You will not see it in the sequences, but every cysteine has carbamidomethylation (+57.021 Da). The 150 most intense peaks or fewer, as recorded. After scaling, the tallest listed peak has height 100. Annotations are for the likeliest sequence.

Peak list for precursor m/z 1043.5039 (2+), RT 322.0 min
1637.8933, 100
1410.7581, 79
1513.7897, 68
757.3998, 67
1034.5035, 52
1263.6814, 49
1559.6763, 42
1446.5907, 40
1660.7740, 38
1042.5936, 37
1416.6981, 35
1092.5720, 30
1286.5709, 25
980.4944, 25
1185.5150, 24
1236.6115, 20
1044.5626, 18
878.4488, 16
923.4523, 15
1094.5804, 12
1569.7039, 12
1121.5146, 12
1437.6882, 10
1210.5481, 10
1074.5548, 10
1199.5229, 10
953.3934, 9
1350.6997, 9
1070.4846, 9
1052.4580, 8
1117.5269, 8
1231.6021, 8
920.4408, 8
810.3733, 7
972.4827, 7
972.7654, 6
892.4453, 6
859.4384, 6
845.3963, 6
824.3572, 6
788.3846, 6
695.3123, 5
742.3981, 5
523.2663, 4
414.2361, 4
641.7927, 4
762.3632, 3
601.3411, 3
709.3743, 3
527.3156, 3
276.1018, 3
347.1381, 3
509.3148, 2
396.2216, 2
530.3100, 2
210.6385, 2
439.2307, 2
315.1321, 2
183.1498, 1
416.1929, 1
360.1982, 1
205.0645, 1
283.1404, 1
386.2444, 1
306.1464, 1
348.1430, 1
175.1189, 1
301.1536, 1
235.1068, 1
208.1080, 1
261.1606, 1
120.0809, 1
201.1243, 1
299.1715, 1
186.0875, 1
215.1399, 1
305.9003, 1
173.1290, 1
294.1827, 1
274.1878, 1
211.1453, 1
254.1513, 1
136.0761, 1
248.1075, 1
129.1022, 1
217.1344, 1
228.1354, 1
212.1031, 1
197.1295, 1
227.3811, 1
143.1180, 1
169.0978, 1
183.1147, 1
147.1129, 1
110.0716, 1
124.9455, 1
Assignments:
* 120.0809 = Imm-F
* 173.1290 = a2
* 175.1189 = y1
* 183.1147 = b2-H2O
* 201.1243 = b2
* 254.1513 = b3-H2O
* 396.2216 = b5-H2O
* 414.2361 = b5
* 509.3148 = b6-H2O
* 523.2663 = y4
* 527.3156 = b6
* 695.3123 = y6
* 824.3572 = y7
* 953.3934 = y8
* 1034.5035 = prec-H2O²⁺
* 1052.4580 = y9
* 1199.5229 = y10
* 1286.5709 = y11
* 1446.5907 = y12
* 1559.6763 = y13
Candidate: LSAAALLCSFVEEGDSNFR 99%
Molecular formula: C90H140N24O31S | Calculated mass: 2084.9837 Da | Error: +4.6 ppm | Share of listed intensity explained: 21% | Organism: Toxoplasma gondii | Measured neutral mass: 2084.993 Da

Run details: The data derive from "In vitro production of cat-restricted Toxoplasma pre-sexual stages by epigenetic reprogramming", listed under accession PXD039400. Species listed for the study: Homo sapiens and Toxoplasma gondii RH. The sample: strain: RH AP2XII-1 mAID / AP2XI-2 mAID; material: infected human foreskin fibroblast cells; genotype: AP2XII-1 and AP2XI-2 conditional double knockdown (auxin-inducible degron); treatment: indole-3-acetic acid (AP2 depletion); time: 48 h; medium: DMEM with 10% fetal bovine serum. Protease: trypsin. The instrument in this experiment was Q Exactive HF.